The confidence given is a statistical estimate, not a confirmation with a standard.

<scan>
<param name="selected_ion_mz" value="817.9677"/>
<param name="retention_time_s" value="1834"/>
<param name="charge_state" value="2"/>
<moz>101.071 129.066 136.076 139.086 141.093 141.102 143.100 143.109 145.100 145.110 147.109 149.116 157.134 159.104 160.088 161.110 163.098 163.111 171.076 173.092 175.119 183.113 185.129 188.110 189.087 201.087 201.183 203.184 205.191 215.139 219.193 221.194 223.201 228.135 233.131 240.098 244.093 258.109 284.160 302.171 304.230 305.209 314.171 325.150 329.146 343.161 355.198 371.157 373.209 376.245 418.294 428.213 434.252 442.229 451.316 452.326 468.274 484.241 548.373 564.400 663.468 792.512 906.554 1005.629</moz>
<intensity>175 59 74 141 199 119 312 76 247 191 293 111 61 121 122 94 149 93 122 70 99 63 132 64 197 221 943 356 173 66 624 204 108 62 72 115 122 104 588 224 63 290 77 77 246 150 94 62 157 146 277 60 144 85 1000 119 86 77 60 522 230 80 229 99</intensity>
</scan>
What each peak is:
Q immonium: 101.071
b2-H2O: 171.076
b2: 189.087
b3-H2O: 284.160
b3: 302.171
whole tag: 305.209
internal-IAE: 314.171
internal-VNE-H2O: 325.150
internal-AEQ: 329.146
internal-VNE: 343.161
b4-H2O: 355.198
b4: 373.209
internal-AEQV: 428.213
internal-IAEQ: 442.229
y1: 451.316
b5-H2O: 484.241
y2: 564.400
y3: 663.468
y4: 792.512
y5: 906.554
y6: 1005.629
Call: STIAEQVNEVLK(+304.21) [very high]
Modified residues: an iTRAQ 8-plex tag on K12
Theoretical neutral mass: 1633.9194 Da
Precursor error: +0.9 ppm
Intensity explained: 41%
Bond coverage: 9 of 11
From protein: Glyceraldehyde-3-phosphate dehydrogenase (MAE_25030, B0JHH3)
Taxon: Microcystis aeruginosa
Observed mass: 1633.921 Da

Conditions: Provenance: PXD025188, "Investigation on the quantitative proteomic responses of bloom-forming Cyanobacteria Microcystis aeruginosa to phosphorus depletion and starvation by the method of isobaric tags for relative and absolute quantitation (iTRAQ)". Source species: Microcystis aeruginosa. Sample details: strain: FACHB-905; material: cells; medium: BG-11 with varied phosphorus; time: 7 days; mixed conditions: phosphorus 5.4 mg/L (2 replicates), 0.054 mg/L (3 replicates), 0 mg/L (3 replicates); fraction: SCX fraction 5. Digestion: trypsin. Peptides were fragmented with HCD and the spectra were recorded on Q Exactive HF.